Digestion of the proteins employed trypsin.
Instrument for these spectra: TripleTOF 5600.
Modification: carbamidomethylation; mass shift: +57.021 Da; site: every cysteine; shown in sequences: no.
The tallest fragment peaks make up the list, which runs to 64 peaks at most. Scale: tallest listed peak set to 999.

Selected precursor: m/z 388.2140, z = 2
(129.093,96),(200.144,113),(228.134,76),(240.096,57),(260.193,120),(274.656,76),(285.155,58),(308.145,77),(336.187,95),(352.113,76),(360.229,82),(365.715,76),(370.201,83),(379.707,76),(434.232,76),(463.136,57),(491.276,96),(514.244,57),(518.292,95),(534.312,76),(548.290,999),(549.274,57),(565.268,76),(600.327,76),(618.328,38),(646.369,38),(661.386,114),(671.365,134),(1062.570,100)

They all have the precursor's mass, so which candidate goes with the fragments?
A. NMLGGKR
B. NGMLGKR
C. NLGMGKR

Option C.

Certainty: 95%
Interpreted peaks: {"y3": 360.229, "y4": 491.276, "y5": 548.290, "y5^2": 274.656, "y6": 661.386, "b2": 228.134, "b3": 285.155, "parent-NH3^2": 379.707}